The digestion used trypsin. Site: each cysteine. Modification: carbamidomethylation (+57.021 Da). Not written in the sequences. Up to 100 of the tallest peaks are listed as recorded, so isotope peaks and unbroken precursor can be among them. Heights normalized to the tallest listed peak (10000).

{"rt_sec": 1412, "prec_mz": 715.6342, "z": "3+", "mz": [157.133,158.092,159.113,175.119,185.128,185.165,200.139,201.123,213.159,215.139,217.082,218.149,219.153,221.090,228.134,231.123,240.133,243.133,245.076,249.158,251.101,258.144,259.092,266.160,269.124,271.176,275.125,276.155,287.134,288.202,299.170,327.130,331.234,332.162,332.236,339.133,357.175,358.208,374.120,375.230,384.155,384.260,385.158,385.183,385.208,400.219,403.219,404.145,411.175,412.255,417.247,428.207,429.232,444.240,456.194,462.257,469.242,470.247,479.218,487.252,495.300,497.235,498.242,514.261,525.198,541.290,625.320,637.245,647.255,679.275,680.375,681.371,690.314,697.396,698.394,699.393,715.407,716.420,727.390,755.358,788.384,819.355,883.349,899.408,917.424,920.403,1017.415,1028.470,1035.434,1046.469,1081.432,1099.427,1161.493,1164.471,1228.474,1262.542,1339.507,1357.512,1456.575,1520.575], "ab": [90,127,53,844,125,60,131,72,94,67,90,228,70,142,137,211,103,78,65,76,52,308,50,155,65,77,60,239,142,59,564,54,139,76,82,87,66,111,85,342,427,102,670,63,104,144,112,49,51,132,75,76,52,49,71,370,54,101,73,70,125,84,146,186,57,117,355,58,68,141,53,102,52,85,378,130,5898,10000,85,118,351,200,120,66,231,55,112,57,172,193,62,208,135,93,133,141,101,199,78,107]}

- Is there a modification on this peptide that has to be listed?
  Yes. Modification(s): oxidation on M4 and oxidation on M5.

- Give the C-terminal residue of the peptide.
  K, that is, lysine.

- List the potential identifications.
  KHHM[+15.9949]M[+15.9949]GETDEEYYSVEK [near certain]

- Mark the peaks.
  258.144: y2-H2O+
266.160: b2+
276.155: y2+
374.120: int(DEE)
385.208: b3-H2O+
403.219: b3+
444.240: y4-H2O+
462.257: y4+
625.320: y5+
679.275: b5-H2O+
690.314: b6-CH4SO+
788.384: y6+
819.355: b7-CH4SO+
883.349: b7+
899.408: y7-H2O+
917.424: y7+
920.403: b8-CH4SO+
1035.434: b9-CH4SO+
1046.469: y8+
1099.427: b9+
1161.493: y9+
1164.471: b10-CH4SO+
1228.474: b10+
1262.542: y10+
1339.507: b11-H2O+
1357.512: b11+
1456.575: b12-CH4SO+
1520.575: b12+